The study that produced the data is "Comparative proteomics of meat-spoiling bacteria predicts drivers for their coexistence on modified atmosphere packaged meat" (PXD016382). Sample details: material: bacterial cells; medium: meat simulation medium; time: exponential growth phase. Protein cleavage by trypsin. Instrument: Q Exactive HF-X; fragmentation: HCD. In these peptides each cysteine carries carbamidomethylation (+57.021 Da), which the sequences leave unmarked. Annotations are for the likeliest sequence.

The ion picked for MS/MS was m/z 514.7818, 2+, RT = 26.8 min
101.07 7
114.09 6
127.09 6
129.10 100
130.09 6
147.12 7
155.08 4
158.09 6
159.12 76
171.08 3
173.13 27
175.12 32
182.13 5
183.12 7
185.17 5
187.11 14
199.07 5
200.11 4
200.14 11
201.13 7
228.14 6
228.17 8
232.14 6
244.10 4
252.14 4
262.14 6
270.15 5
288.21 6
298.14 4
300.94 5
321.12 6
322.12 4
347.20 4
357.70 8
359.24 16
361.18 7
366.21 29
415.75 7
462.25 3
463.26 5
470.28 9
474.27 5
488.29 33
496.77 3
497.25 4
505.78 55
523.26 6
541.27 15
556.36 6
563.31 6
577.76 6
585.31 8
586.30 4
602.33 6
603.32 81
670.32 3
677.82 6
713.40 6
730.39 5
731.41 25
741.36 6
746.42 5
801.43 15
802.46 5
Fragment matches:
y_1 +R: 175.12
y_3 +GE: 361.18
y_4 +I: 474.27
y_5 +Q: 602.33
y_6 +Q: 730.39
y_7 +A: 801.43
b_2 +QV: 228.14
y_1-NH3: 158.09
y_5-NH3: 585.31
a_1: 101.07
a_2: 200.14
p-H2O 2+: 505.78
First choice: QVAQQIGER - 0.90
Elemental formula: C42H73N15O15; Intensity explained: 20%; Cleavages seen: 6 of 8; From protein: Oligo-alpha-mannoside phosphotransferase system enzyme IIB (gmuB, A0A1D2KES4); Location: 68-76; Protein's organism: Brochothrix thermosphacta; Observed mass: 1027.549 Da